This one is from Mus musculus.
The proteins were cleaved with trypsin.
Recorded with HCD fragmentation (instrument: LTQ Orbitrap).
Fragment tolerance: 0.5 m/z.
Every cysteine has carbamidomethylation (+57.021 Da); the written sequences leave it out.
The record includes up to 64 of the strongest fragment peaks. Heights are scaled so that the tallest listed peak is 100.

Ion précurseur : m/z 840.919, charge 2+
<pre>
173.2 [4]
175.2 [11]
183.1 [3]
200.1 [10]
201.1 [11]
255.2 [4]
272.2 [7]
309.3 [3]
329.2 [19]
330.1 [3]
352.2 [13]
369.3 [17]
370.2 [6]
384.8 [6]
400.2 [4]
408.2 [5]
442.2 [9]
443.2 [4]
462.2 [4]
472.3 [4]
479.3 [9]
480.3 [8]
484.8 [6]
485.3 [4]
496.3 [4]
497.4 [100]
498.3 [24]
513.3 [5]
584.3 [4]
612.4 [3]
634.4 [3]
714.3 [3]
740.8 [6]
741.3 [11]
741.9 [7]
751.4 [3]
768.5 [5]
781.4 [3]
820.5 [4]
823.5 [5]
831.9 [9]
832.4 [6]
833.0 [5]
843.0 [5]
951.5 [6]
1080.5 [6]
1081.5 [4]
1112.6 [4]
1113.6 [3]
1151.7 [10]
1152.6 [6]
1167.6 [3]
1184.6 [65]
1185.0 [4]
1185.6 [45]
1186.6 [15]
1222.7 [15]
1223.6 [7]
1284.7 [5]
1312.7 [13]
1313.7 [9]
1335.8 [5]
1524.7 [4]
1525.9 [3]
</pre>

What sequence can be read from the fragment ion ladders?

Precursor: m/z 840.919; charge: 2+; neutral mass: 1679.823 Da.

In the y series, reading runs from the C-terminus and begins at water plus a proton (19.018):
y1 175.2: +156.2 = R
y2 272.2: +97.0 = P
y3 369.3: +97.1 = P
y4 497.4: +128.1 = K/Q
y5 612.4: +115.0 = D
y6 768.5: +156.1 = R
Step from the final y ion to the whole peptide (MH+): 912.3 = an open gap

With a proton (1.007) as the starting point, the b ladder from the N-terminus reads:
b2 201.1: +200.1 = possibly A + E, or L/I + S, or T + V
b3 329.2: +128.1 = K/Q
b4 442.2: +113.0 = L/I
b5 513.3: +71.1 = A
b6 584.3: +71.0 = A
b? 1184.6: +600.3 = an open gap
b? 1312.7: +128.1 = K/Q
The whole peptide (MH+ - H2O) lies 350.1 above the last b ion, matching an open gap

Between the cleavages of b 584.3 and y 768.5, by the precursor mass: 329.0 = an open gap

From these steps alone: {200.1}(K/Q)LAA{329.0}RD(K/Q)PPR. Each L may be isoleucine.

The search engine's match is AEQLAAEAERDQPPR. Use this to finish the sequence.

AE weighs 200.080, for the gap of 200.1.
EAE weighs 329.122, for the gap of 329.0.
The peptide's calculated mass is 1679.823 Da.

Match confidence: firm, 99%
Fragment assignments:
mz,ion
175.2,y(1)
272.2,y(2)
369.3,y(3)
497.4,y(4)
612.4,y(5)
768.5,y(6)
484.8,y(8)^2
741.3,y(13)^2
201.1,b(2)
329.2,b(3)
442.2,b(4)
513.3,b(5)
584.3,b(6)
1184.6,b(11)
1312.7,b(12)
255.2,y(2)-NH3
352.2,y(3)-NH3
479.3,y(4)-H2O
751.4,y(6)-NH3
951.5,y(8)-NH3
1080.5,y(9)-NH3
1151.7,y(10)-NH3
1222.7,y(11)-NH3
1335.8,y(12)-NH3
183.1,b(2)-H2O
496.3,b(5)-NH3
1167.6,b(11)-NH3
173.2,a(2)
485.3,a(5)
1284.7,a(12)
831.9,precursor-H2O^2
498.3,y(4) iso1
1081.5,y(9)-NH3 iso1
1152.6,y(10)-NH3 iso1
1223.6,y(11)-NH3 iso1
1313.7,b(12) iso1